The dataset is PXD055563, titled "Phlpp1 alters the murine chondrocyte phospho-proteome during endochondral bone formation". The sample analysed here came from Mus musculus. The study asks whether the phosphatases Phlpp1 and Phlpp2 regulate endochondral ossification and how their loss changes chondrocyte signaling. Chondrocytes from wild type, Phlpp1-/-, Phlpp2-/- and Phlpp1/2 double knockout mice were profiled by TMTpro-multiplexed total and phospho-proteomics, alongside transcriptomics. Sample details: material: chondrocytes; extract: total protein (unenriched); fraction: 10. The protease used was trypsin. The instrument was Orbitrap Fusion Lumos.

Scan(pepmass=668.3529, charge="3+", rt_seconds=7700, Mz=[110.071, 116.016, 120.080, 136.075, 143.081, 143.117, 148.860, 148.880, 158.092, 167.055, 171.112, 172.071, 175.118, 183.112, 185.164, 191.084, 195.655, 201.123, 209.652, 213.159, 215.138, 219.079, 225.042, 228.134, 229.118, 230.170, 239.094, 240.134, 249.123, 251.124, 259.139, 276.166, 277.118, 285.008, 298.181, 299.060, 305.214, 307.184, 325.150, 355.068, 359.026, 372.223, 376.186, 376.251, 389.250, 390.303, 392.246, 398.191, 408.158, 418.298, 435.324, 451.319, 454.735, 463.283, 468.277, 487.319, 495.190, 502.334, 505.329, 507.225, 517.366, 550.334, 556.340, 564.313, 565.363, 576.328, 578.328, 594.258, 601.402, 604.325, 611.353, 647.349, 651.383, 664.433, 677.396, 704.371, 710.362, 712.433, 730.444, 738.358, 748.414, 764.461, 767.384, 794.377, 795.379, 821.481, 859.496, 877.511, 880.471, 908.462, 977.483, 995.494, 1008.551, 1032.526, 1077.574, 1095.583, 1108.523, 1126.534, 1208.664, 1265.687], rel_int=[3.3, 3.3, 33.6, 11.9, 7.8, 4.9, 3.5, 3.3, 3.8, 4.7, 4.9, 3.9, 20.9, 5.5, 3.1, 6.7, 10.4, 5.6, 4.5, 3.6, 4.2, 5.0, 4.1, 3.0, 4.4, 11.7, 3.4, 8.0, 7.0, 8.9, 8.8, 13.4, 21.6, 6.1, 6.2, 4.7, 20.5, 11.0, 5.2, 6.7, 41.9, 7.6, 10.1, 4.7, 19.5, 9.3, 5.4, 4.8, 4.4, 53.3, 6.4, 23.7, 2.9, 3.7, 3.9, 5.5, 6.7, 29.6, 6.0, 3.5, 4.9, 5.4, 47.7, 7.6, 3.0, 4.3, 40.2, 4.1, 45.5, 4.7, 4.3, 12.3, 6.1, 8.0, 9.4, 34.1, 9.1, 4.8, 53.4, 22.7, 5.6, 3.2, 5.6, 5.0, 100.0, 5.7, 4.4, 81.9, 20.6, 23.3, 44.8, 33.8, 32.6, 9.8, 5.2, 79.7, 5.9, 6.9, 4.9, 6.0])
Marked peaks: 175.118 y1 +R | 276.166 y2 +T | 389.250 y3 +L | 502.334 y4 +I | 601.402 y5 +V | 730.444 y6 +E | 877.511 y7 +F | 1008.551 y8 +M | 1095.583 y9 +S | 1208.664 y10 +L | 1265.687 y11 +G | 418.298 b1 +[TMTpro]-L | 578.328 b2 +C[Carbamidomethyl] | 738.358 b3 +C[Carbamidomethyl] | 795.379 b4 +G | 908.462 b5 +L | 995.494 b6 +S | 1126.534 b7 +M | 158.092 y1-NH3 | 259.139 y2-NH3 | 372.223 y3-NH3 | 712.433 y6-H2O | 859.496 y7-H2O | 1077.574 y9-H2O | 977.483 b6-H2O | 1108.523 b7-H2O | 390.303 a1 | 550.334 a2 | 710.362 a3 | 767.384 a4 | 880.471 a5 | 143.117 internal-GL-CO | 171.112 internal-GL | 183.112 internal-LS-H2O | 185.164 internal-VI-CO | 191.084 internal-SM-CO | 201.123 internal-LS | 213.159 internal-VI | 215.138 internal-LT | 219.079 internal-SM | 229.118 internal-EV | 249.123 internal-FE-CO | 277.118 internal-FE | 376.186 internal-FEV | 408.158 internal-MFE | 495.190 internal-SMFE | 507.225 internal-MFEV | 120.080 F immonium | 305.214 intact tag
Call: [TMTpro]-LC[Carbamidomethyl]C[Carbamidomethyl]GLSMFEVILTR - 99%
Formula: C81[13C]7H148N20[15N]2O24S3
Calculated monoisotopic mass: 2002.0375 Da
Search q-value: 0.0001
Measured neutral mass: 2002.037 Da